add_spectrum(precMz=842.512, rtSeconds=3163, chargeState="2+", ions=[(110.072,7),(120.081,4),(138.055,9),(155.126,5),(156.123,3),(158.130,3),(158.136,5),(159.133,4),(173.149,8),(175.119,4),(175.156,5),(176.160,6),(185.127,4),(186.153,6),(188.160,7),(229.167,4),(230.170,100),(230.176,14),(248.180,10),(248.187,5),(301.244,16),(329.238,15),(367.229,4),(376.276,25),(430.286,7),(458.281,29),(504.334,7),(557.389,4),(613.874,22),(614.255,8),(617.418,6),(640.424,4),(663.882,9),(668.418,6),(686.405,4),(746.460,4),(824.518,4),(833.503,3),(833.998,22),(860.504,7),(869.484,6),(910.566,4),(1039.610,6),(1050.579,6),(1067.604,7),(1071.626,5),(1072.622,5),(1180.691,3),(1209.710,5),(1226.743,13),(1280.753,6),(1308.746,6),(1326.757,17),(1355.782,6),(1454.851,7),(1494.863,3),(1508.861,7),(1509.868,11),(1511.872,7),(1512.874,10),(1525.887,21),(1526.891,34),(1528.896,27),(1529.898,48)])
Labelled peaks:
y1 +K(+229.16): 376.276
y2 +Q: 504.334
y3 +L: 617.418
y4 +E: 746.460
y5 +N: 860.504
y8 +PLR: 1226.743
y8++: 613.874
y9 +E: 1355.782
b1 +(+229.16)-V: 329.238
b2 +E: 458.281
b4 +PL: 668.418
b5 +R: 824.518
b7 +NE: 1067.604
b8 +L: 1180.691
b9 +Q: 1308.746
y8-NH3: 1209.710
b7-NH3: 1050.579
a1: 301.244
a2: 430.286
a4: 640.424
a7: 1039.610
a9: 1280.753
prec-H2O++: 833.503
prec-NH3++: 833.998
whole tag: 230.170
Candidates: {"(+229.16)-VEPLRNELQK(+229.16)": "99%"}
PTMs: a TMT 6/10/11-plex tag on the N-terminus and a TMT 6/10/11-plex tag on K10
Chemical formula: C69[13C]8H132N18[15N]2O21
Species: Homo sapiens
Measured neutral mass: 1683.009 Da

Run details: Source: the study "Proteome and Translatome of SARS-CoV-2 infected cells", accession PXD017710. Sample organism: Homo sapiens. Experimental condition: run type: fraction series; material: cells; fraction: 5. Cleaved with trypsin. The fragmentation method was HCD, and the measurements were made on Q Exactive HF.